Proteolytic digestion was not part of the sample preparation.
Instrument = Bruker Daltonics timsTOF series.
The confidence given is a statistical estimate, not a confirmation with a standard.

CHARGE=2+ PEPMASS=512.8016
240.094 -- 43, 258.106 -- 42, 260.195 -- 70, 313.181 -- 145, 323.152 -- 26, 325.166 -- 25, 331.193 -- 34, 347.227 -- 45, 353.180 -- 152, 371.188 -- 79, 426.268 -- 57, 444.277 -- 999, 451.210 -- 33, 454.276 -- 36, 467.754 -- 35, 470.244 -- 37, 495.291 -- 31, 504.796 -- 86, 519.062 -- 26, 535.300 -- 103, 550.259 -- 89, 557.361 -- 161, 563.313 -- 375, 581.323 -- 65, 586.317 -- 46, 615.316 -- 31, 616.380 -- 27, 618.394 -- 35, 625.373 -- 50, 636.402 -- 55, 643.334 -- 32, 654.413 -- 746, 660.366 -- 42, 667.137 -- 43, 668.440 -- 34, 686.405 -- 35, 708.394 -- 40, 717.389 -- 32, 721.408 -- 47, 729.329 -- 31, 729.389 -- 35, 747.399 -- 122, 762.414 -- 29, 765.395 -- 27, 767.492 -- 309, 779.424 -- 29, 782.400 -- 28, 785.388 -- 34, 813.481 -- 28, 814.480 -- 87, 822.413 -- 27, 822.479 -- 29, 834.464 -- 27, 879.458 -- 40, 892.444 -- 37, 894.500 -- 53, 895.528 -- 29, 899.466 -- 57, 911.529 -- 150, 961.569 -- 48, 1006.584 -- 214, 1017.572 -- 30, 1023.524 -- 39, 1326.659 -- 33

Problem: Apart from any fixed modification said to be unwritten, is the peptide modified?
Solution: None to report.

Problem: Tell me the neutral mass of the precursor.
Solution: From (m/z − 1.00728) × 2 we get 1023.589 Da.

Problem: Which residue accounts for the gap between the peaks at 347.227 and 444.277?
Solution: Between the peaks lies a gap of 97.050, matching proline (P), for which the residue mass is 97.053.

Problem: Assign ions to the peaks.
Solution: 240.094 -> b(2)-H2O | 258.106 -> b(2) | 260.195 -> y(2) | 313.181 -> int. PSK | 347.227 -> y(3) | 353.180 -> b(3)-H2O | 371.188 -> b(3) | 426.268 -> y(4)-H2O | 444.277 -> y(4) | 451.210 -> b(4)-NH3 | 557.361 -> y(5) | 563.313 -> b(5)-H2O | 581.323 -> b(5) | 636.402 -> y(6)-H2O | 654.413 -> y(6) | 660.366 -> b(6)-H2O | 747.399 -> b(7)-H2O | 767.492 -> y(7)

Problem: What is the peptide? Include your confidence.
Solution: QELPIPSKL (confidence 99%)

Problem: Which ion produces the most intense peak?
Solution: Assignment for m/z 444.277: y(4), i.e. the last 4 residues (PSKL), charge 1+.